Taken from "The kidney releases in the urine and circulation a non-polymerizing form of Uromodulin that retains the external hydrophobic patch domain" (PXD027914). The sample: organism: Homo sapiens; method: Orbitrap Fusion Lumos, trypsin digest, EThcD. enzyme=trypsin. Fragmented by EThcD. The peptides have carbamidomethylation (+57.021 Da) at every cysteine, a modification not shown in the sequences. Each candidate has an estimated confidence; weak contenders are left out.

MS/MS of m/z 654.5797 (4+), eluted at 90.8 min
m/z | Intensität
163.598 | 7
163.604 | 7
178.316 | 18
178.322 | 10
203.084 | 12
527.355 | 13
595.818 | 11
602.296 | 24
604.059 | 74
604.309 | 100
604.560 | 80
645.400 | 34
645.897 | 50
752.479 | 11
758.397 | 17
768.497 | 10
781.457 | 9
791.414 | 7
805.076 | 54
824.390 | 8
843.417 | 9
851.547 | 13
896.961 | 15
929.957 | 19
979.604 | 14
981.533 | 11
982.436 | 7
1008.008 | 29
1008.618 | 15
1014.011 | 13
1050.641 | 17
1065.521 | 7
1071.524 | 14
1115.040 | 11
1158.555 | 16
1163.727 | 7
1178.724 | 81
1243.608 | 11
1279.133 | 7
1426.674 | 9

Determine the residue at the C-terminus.
Lysine, K.

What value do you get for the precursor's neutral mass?
M = (m/z − 1.00728) × 4 = 2614.290 Da.

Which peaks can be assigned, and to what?
ion	m/z
y21+++	805.076
y21++++	604.059
z8	824.390
z11++ +RPL	595.818
z16++	929.957
z17++ +R	1008.008
z18++ +D	1065.521
z22+++	843.417
b2 +AM	203.084
c6	602.296
c7 +R	758.397
c12	1426.674
c15++ +RPL	896.961
c17++ +SF	1014.011
c18++ +D	1071.524
c19++ +S	1115.040
c20++ +S	1158.555
c22++ +AV	1243.608
y21++++ isotope	604.309
y21++++ 2nd isotope	604.560

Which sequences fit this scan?
AMPAVDRDYYLNRPLSFDSSAVK (0.99)